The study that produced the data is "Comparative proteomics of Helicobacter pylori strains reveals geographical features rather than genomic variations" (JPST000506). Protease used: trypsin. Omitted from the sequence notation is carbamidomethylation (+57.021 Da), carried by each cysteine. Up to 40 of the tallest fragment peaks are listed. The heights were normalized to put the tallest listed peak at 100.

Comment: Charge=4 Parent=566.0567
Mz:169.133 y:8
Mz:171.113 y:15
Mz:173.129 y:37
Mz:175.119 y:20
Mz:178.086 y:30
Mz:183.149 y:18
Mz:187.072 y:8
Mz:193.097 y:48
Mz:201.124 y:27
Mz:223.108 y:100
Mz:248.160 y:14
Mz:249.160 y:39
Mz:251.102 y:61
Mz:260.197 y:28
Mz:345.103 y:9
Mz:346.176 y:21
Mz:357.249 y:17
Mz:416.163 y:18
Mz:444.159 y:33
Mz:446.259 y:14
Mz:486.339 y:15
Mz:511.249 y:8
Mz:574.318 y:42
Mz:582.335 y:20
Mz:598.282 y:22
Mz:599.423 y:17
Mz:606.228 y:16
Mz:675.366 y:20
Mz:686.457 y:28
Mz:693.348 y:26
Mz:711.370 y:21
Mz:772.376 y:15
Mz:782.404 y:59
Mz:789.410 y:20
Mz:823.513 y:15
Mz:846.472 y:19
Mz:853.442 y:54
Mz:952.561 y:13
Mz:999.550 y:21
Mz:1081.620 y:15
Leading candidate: ISYIPGEGHNLQEHSIVLVR, very likely, 90%
Modifications: none
Precursor mass error: +0.6 ppm
Backbone bonds with an ion: 8 of 19
Cleavage: one end was not made by the enzyme
Ions assigned: 173.129 a2, 175.119 y1, 201.124 b2, 346.176 b3-H2O, 486.339 y4, 574.318 b5, 599.423 y5, 686.457 y6, 823.513 y7, 952.561 y8